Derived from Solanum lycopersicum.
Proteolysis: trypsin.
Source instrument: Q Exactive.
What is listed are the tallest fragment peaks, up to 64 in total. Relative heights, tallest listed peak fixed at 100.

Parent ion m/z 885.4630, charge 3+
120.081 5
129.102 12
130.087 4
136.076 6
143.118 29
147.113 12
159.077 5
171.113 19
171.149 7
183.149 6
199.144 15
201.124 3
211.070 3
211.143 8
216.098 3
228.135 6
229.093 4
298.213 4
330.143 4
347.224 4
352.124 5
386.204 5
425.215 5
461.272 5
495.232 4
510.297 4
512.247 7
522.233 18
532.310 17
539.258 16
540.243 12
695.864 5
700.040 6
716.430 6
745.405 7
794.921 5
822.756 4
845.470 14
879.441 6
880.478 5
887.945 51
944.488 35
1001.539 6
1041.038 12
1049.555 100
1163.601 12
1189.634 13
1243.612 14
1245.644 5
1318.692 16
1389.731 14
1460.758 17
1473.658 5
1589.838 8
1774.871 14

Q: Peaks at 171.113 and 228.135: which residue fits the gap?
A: The difference is 57.022, which corresponds to glycine (G), residue mass 57.021.

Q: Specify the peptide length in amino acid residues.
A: Length: 27 residues.

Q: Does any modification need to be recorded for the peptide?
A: None to report.

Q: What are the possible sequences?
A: GLGTGGNPLLGEQAAEESKEAIANSLK (confidence 0.99)

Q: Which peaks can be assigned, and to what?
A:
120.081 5 unassigned
129.102 12 y1-H2O
130.087 4 y1-NH3
136.076 6 unassigned
143.118 29 a2
147.113 12 y1
159.077 5 int(GT)
171.113 19 b2
171.149 7 unassigned
183.149 6 int(PL-CO)
199.144 15 unassigned
201.124 3 int(SL)
211.070 3 unassigned
211.143 8 int(PL)
216.098 3 int(GTG)
228.135 6 b3
229.093 4 int(GGN)
298.213 4 unassigned
330.143 4 int(TGGN)
347.224 4 y3
352.124 5 unassigned
386.204 5 b5
425.215 5 b6-H2O
461.272 5 y4
495.232 4 unassigned
510.297 4 unassigned
512.247 7 unassigned
522.233 18 unassigned
532.310 17 y5
539.258 16 b7-H2O
540.243 12 b7-NH3
695.864 5 unassigned
700.040 6 unassigned
716.430 6 y7
745.405 7 unassigned
794.921 5 y15^2+
822.756 4 unassigned
845.470 14 y8
879.441 6 unassigned
880.478 5 b10
887.945 51 y17^2+
944.488 35 y18^2+
1001.539 6 unassigned
1041.038 12 y20-NH3^2+
1049.555 100 y20^2+
1163.601 12 y23^2+
1189.634 13 y11
1243.612 14 unassigned
1245.644 5 b26-H2O^2+
1318.692 16 y12
1389.731 14 y13
1460.758 17 y14
1473.658 5 unassigned
1589.838 8 unassigned
1774.871 14 y17

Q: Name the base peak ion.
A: It is y20^2+ at m/z 1049.555: the last 20 residues (PLLGEQAAEESKEAIANSLK), charge 2+.

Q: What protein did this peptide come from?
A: Plastid-dividing ring protein (FtsZ1, D3J5I7), residues 119 to 145 (shared; other genes: 1).